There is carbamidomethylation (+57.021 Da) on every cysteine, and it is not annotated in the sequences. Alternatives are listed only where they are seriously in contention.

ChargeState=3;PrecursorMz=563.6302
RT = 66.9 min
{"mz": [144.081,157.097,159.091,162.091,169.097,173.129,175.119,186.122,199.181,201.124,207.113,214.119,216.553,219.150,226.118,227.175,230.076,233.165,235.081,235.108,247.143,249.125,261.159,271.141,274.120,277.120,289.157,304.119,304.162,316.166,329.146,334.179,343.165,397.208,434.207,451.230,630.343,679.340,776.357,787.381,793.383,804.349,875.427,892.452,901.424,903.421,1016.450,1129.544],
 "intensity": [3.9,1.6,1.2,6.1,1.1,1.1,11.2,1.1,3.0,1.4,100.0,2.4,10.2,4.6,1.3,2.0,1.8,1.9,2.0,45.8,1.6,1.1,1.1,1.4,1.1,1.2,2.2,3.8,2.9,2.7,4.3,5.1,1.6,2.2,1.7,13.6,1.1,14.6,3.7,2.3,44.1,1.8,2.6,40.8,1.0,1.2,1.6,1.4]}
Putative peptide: VSFLLLDNPTYHNR - good
Cleavages seen: 7 of 13 | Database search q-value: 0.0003 | Order not shown by the fragments: V1-F3, P9-H12
Explained peaks:
y1 175.119
b3 334.179
b3-H2O 316.166
y6 787.381
y2 289.157
y8 1016.450
y9 1129.544
b2-H2O 169.097
y7 901.424

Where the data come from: The sample derives from Bos taurus. Recorded for this sample: material: anterior pituitary; time: 21 weeks of age. Protease: trypsin. Tandem mass spectra were obtained on Q Exactive HF by means of HCD fragmentation.